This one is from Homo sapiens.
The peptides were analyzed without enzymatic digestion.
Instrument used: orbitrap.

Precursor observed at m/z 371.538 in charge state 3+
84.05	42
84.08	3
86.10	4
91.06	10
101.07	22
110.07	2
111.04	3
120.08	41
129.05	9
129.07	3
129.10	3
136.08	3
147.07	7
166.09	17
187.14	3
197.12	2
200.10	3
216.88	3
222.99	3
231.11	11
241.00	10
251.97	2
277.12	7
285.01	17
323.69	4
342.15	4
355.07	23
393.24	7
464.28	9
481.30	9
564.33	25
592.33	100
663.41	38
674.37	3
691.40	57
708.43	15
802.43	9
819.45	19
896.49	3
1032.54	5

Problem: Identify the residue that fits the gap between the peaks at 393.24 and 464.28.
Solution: The distance between the peaks is 71.04, which fits the residue mass of alanine (A), 71.04.

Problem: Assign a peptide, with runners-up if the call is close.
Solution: RVHAQVQQF
Reliability: near certain, 99%

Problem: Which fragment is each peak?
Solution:
ion	m/z
imm(Q-NH3)	84.05
imm(Q)	101.07
imm(H)	110.07
b2-NH3^2+	120.08
y1	166.09
b3^2+	197.12
internal AQ	200.10
y2-NH3	277.12
b3	393.24
b4	464.28
a5	564.33
b5	592.33
a6	663.41
b6-NH3	674.37
b6	691.40
b7-NH3	802.43
b7	819.45

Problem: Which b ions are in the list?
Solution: b3, b4, b5, b6 and b7.